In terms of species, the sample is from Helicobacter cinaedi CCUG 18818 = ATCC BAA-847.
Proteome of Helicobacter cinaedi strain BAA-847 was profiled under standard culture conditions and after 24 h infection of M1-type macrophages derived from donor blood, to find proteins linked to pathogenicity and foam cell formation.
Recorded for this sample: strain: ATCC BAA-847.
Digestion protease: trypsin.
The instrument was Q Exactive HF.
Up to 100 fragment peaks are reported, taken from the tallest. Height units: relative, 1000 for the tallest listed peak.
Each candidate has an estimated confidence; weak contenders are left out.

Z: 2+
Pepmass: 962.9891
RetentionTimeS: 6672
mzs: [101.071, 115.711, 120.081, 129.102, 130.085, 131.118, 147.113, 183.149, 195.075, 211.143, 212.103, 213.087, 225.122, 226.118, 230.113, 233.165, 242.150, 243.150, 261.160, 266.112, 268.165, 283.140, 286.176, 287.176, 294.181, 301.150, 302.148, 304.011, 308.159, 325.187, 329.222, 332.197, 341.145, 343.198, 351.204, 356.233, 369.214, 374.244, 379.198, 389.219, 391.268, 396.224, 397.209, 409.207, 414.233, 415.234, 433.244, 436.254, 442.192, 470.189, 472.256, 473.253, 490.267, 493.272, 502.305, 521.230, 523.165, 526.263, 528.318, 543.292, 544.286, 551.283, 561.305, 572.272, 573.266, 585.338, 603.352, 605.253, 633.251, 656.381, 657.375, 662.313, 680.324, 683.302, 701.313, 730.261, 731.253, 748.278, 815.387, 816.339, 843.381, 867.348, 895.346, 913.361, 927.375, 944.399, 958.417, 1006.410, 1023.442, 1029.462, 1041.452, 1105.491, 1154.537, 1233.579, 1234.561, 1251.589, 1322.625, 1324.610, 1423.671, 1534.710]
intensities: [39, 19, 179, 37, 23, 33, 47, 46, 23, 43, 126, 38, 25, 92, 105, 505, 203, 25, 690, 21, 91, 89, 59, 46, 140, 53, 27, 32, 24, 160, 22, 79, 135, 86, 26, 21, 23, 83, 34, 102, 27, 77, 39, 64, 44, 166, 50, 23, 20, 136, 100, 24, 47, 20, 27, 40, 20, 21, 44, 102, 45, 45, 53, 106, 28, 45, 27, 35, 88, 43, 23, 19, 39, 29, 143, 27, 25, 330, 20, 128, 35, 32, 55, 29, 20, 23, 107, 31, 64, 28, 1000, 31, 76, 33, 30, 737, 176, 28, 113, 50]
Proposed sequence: IFIQTAPLPQDEYDFK (confidence 99%)
Formula: C91H133N19O27 | Theoretical neutral mass: 1923.9618 Da | Error: +0.9 ppm | Share of listed intensity explained: 78% | Species: Helicobacter cinaedi | Neutral mass: 1923.964 Da | Order not fixed by the main ion series: I1-F2
What each peak is: immonium Q = 101.071 | immonium F = 120.081 | y1-H2O+ = 129.102 | y1-NH3+ = 130.085 | y1+ = 147.113 | int. PL-CO = 183.149 | int. PL = 211.143 | int. QT-H2O = 212.103 | int. PQ = 226.118 | int. QT = 230.113 | a2+ = 233.165 | int. IQ = 242.150 | b2-H2O+ = 243.150 | b2+ = 261.160 | int. QTA-H2O = 283.140 | y2+ = 294.181 | int. QTA = 301.150 | int. IQT-H2O = 325.187 | int. PQD = 341.145 | int. IQT = 343.198 | b3-H2O+ = 356.233 | b3+ = 374.244 | int. FIQ = 389.219 | y3+ = 409.207 | int. IQTA = 414.233 | int. PLPQ = 436.254 | int. PQDE = 470.189 | int. FIQT = 490.267 | b4+ = 502.305 | y8++ = 521.230 | int. DEYD = 523.165 | int. PLPQD = 551.283 | y4+ = 572.272 | b5-H2O+ = 585.338 | b5+ = 603.352 | int. PQDEY = 633.251 | b6-H2O+ = 656.381 | int. PLPQDE = 680.324 | y5-H2O+ = 683.302 | y5+ = 701.313 | int. PQDEYD = 748.278 | y6+ = 816.339 | y7-NH3+ = 927.375 | y7+ = 944.399 | y8-H2O+ = 1023.442 | y8+ = 1041.452 | y9+ = 1154.537 | y10-H2O+ = 1233.579 | y10-NH3+ = 1234.561 | y10+ = 1251.589 | y11+ = 1322.625 | y12+ = 1423.671 | y13-NH3+ = 1534.710